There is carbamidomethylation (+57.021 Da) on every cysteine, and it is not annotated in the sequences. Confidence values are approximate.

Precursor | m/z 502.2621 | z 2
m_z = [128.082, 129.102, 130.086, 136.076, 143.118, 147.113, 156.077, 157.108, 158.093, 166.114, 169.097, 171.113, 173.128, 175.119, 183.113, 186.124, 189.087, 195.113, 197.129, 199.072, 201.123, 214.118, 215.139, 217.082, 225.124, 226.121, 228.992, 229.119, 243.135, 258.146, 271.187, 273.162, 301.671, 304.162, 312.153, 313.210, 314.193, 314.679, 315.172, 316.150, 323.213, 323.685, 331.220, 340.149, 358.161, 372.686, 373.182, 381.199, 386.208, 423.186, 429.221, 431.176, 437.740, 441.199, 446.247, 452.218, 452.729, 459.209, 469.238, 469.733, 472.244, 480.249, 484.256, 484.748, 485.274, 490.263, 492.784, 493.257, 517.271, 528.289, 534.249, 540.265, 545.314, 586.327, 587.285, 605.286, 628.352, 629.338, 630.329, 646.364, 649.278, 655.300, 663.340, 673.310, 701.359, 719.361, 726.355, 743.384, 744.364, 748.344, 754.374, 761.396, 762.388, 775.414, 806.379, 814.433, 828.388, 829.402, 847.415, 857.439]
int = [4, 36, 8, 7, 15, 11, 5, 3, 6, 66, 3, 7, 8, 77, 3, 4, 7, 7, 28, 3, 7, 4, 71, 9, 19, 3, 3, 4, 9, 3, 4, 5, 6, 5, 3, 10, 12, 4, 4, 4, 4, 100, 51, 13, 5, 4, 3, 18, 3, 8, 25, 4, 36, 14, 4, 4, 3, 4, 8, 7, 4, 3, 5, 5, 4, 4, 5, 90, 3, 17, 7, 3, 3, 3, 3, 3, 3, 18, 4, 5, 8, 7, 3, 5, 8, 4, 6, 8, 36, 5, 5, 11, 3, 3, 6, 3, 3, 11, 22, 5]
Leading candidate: ELDTVDRR 99%
Mods: none | Backbone bonds with an ion: 7 of 7 | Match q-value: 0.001 | Measured neutral mass: 1002.510 Da
Peak identities: 323.685 is y5^2; 493.257 is prec-18^2; 175.119 is y1; 215.139 is a2; 331.220 is y2; 744.364 is y6-17; 437.740 is y7^2; 429.221 is y3-17; 225.124 is b2-18; 629.338 is y5-17; 381.199 is y6^2; 528.289 is y4-17; 441.199 is b4-18; 340.149 is b3-18; 314.193 is y2-17; 829.402 is b7; 761.396 is y6; 313.210 is y2-18; 217.082 is int. DT; 243.135 is b2; 743.384 is y6-18; 173.128 is int. TV-28; 655.300 is b6-18; 201.123 is int. TV; 189.087 is int. DT-28; 158.093 is y1-17; 673.310 is b6; 358.161 is b3; 646.364 is y5; 273.162 is y4^2; 446.247 is y3; 431.176 is int. DTVD; 372.686 is y6-17^2; 314.679 is y5-18^2; 459.209 is b4; 229.119 is int. LD; 315.172 is y5-17^2; 316.150 is int. DTV; 540.265 is b5-18; 183.113 is int. TV-18; 157.108 is y1-18; 199.072 is int. DT-18; 545.314 is y4; 628.352 is y5-18

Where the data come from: Recorded for this sample: organism: Metallosphaera javensis; material: whole cells; treatment: none (host monoculture). The protein sample was treated with trypsin for digestion. MS/MS on Orbitrap Exploris 480, fragmentation by HCD.